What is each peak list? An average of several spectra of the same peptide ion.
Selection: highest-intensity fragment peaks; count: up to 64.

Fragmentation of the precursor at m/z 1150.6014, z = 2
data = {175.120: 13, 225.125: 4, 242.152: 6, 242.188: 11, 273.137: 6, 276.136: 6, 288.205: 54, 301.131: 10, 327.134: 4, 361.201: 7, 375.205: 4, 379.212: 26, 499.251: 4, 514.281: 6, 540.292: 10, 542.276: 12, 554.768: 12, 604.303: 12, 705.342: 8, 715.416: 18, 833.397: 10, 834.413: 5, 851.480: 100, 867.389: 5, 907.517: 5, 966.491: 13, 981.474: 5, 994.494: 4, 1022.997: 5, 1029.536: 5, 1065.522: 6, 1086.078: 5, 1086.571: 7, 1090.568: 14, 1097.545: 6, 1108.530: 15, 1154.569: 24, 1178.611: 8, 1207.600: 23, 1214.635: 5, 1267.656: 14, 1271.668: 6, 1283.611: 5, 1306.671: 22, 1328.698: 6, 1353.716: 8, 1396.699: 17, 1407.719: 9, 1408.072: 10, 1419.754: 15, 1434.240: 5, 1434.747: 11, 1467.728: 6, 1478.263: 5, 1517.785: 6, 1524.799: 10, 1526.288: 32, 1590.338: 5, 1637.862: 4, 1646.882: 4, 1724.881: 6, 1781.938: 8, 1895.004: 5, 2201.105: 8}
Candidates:
#1 ELYLGSLKELGMDPTIHDIR - 99%
Calculated monoisotopic mass: 2299.1882 Da
Backbone bonds with an ion: 16 of 19
Species: Escherichia coli
Order not fixed by the main ion series: P14-I16, H17-D18
Fragment matches: 175.120 -> y_1; 225.125 -> b_2-H2O; 242.188 -> internal LK; 288.205 -> y_2; 540.292 -> y_4; 851.480 -> y_7; 966.491 -> y_8; 1029.536 -> y_18²⁺; 1086.078 -> y_19²⁺; 1086.571 -> y_19²⁺+i; 1097.545 -> y_9; 1154.569 -> y_10; 1267.656 -> y_11; 1396.699 -> y_12; 1524.799 -> y_13; 1637.862 -> y_14; 1724.881 -> y_15; 1781.938 -> y_16; 1895.004 -> y_17

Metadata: The biological source of the sample is Escherichia coli. Fragmentation | HCD.